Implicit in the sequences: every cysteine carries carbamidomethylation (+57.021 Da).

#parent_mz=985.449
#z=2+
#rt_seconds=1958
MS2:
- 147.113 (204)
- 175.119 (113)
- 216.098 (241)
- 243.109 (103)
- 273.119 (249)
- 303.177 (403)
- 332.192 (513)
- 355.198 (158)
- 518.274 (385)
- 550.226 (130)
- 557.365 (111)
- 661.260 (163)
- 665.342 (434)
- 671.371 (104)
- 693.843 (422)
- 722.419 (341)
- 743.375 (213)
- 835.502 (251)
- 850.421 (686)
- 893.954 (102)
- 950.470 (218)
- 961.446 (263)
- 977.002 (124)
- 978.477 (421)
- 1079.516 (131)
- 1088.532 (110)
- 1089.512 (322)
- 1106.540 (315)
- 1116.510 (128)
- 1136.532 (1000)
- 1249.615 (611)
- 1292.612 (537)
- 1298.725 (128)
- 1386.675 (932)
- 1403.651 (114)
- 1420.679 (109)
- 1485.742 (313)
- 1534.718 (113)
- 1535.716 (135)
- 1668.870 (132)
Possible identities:
- SQGYNQWQQGQFWGQK - confident
Modified residues: none | Monoisotopic mass: 1968.8867 Da | Protein match: Heterogeneous nuclear ribonucleoprotein U (HNRNPU, Q00839) | Taxon: Homo sapiens | Measured neutral mass: 1968.883 Da
Peaks accounted for:
m/z 850.421: y(7)
m/z 1292.612: y(10)
m/z 332.192: y(3)
m/z 665.342: y(5)
m/z 978.477: y(8)
m/z 518.274: y(4)
m/z 1089.512: y(9)-NH3
m/z 1106.540: y(9)
m/z 961.446: y(8)-NH3
m/z 273.119: b(3)
m/z 216.098: b(2)
m/z 147.113: y(1)
m/z 661.260: b(6)-NH3
m/z 1535.716: y(12) isotope
m/z 550.226: b(5)
m/z 1403.651: y(11)-NH3
m/z 1534.718: y(12)
m/z 1420.679: y(11)
m/z 243.109: internal NQ
Probably co-isolated: LASTLVHLGEYQAAVDGAR, charge 2, m/z 986.02; its peaks: y(1) 175.119, y(3) 303.177, b(7) 722.419, b(8) 835.502, y(9) 950.470, y(10) 1079.516, y(11) 1136.532, y(12) 1249.615, y(13) 1386.675, y(14) 1485.742, b(16) 1668.870

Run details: The biological material was derived from Homo sapiens. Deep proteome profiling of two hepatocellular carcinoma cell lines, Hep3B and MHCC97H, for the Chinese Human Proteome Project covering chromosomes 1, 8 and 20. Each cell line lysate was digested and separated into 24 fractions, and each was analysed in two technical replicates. Conditions of this sample: run type: fraction series; strain: Hep3B; material: cells; health: hepatocellular carcinoma; method: Q Exactive, data-dependent LC-MS/MS; fraction: fraction 10. The method of fragmentation was HCD.